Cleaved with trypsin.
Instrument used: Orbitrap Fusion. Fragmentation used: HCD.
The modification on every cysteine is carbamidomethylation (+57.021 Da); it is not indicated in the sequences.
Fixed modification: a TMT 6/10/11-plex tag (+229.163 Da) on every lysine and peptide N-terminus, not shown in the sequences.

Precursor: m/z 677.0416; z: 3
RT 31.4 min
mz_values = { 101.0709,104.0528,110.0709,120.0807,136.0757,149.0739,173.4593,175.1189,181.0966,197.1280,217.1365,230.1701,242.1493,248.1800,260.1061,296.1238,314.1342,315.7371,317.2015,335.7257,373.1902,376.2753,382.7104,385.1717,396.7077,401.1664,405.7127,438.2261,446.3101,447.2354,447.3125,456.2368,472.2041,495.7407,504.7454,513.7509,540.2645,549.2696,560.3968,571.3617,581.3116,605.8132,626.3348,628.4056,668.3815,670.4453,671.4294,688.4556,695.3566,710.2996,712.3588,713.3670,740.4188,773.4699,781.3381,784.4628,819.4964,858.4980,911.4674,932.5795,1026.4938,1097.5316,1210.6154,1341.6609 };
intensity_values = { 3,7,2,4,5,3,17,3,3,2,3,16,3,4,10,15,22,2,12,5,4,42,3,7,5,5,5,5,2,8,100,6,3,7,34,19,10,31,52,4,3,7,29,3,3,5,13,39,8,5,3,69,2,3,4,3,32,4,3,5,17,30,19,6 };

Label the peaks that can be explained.
y1 (376.2753), y2 (447.3125), y3 (560.3968), y4 (688.4556), y5 (819.4964), y6 (932.5795), b1 (317.2015), b4 (626.3348), b5 (713.3670), b7 (911.4674), b8 (1026.4938), b9 (1097.5316), b10 (1210.6154), b11 (1341.6609), y4-H2O (670.4453), y4-NH3 (671.4294), b5-H2O (695.3566), internal-QL (242.1493), internal-MQ (260.1061), internal-PTD-H2O (296.1238), internal-PTD (314.1342), internal-LMQ (373.1902), internal-PTDA (385.1717), internal-DSPT (401.1664), Imm-Q (101.0709), Imm-M (104.0528), whole tag (230.1701)

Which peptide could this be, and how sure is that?
SPPDSPTDALMQLAK, very strong

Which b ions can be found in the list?
b1, b4, b5, b7, b8, b9, b10 and b11.